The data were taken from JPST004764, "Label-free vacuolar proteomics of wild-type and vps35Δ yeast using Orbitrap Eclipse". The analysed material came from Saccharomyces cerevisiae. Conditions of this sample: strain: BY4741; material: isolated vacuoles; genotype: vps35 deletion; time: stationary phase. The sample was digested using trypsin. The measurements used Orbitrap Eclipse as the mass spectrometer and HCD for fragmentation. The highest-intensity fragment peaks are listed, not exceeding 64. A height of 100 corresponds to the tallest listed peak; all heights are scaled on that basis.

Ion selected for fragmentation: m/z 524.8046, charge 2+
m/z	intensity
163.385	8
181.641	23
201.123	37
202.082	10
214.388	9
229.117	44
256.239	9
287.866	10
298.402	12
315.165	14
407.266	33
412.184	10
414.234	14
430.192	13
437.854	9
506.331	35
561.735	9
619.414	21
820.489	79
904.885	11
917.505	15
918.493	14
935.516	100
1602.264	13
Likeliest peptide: IDSNIVFIK
Probability correct: 99%
Formula: C49H81N11O14
Theoretical neutral mass: 1047.5964 Da
Precursor mass error: -1.7 ppm
Bond coverage: 5 of 8
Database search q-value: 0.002
Protein match: Vacuolar transporter chaperone complex subunit 2 (VTC2, P43585)
Measured neutral mass: 1047.595 Da
Peptide ends: one end was not made by the enzyme
Matched peaks:
201.12  a2
202.08  internal SN
229.12  b2
315.17  internal SNI
407.27  y3
412.18  b4-H2O
414.23  internal SNIV
430.19  b4
506.33  y4
619.41  y5
820.49  y7
917.51  y8-H2O
918.49  y8-NH3
935.52  y8